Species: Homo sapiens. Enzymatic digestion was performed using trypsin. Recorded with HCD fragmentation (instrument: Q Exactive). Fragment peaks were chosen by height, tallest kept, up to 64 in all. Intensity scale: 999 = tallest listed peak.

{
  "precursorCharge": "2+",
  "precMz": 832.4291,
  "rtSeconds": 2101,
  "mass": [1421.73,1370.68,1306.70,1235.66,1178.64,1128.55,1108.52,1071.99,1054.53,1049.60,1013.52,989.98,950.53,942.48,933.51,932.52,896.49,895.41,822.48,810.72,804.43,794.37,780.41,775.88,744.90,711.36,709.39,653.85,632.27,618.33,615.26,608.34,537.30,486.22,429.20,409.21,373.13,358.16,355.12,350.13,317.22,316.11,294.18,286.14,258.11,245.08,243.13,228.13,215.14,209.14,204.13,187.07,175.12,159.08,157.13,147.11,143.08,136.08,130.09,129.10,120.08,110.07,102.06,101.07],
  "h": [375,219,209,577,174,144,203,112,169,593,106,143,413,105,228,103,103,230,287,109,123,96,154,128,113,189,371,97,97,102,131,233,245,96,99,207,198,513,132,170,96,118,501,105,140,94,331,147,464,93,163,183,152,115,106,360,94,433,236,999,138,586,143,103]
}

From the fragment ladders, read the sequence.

Precursor m/z 832.4291 at 2+ works out to 1662.844 Da neutral mass.

Beginning at water plus a proton (19.018), read the y ions from the C-terminus:
y1 147.11: +128.09 = K
y2 294.18: +147.07 = F
y3 409.21: +115.03 = D
y4 537.30: +128.09 = K
y5 608.34: +71.04 = A
y6 709.39: +101.05 = T
y7 822.48: +113.09 = L/I
y8 950.53: +128.05 = Q
y9 1049.60: +99.07 = V
y10 1178.64: +129.04 = E
y11 1235.66: +57.02 = G
y12 1306.70: +71.04 = A
y13 1421.73: +115.03 = D
Gap between the last y ion and the whole peptide (MH+): 242.12 = a mass that would fit E + L/I, or K + N, or N + Q

b ions, from the N-terminus, starting at a proton (1.007):
b2 243.13: +242.12 = a mass that would fit E + L/I, or K + N
b3 358.16: +115.03 = D
b4 429.20: +71.04 = A
b5 486.22: +57.02 = G
b6 615.26: +129.04 = E
b? 1370.68: +755.42 = a stretch that the mass alone does not identify
Taking water and the last b ion from MH+ leaves 275.16 = a mass that would fit F + K

Combined: {242.12}DAGEVQLTAKDFK. These steps give only the mass of each gap. L is written for L/I.

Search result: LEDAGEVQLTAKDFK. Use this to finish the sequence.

LE accounts for the 242.12 gap (calc. 242.127).
The peptide's calculated mass is 1662.846 Da.

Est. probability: 99%
Fragment ions:
imm Q 101.07
imm E 102.06
imm F 120.08
y1-H2O+ 129.10
y1-NH3+ 130.09
y1+ 147.11
int(DA-CO) 159.08
int(DA) 187.07
a2+ 215.14
int(VQ) 228.13
b2+ 243.13
int(ED) 245.08
int(AGE) 258.11
int(GEV) 286.14
y2+ 294.18
int(EDA) 316.11
b3+ 358.16
int(EDAG) 373.13
y3+ 409.21
b4+ 429.20
b5+ 486.22
y4+ 537.30
y5+ 608.34
b6+ 615.26
y11++ 618.33
y12++ 653.85
y6+ 709.39
y13++ 711.36
y14++ 775.88
y7+ 822.48
y8-H2O+ 932.52
y8+ 950.53
y9+ 1049.60
y10+ 1178.64
y11+ 1235.66
y12+ 1306.70
b13+ 1370.68
y13+ 1421.73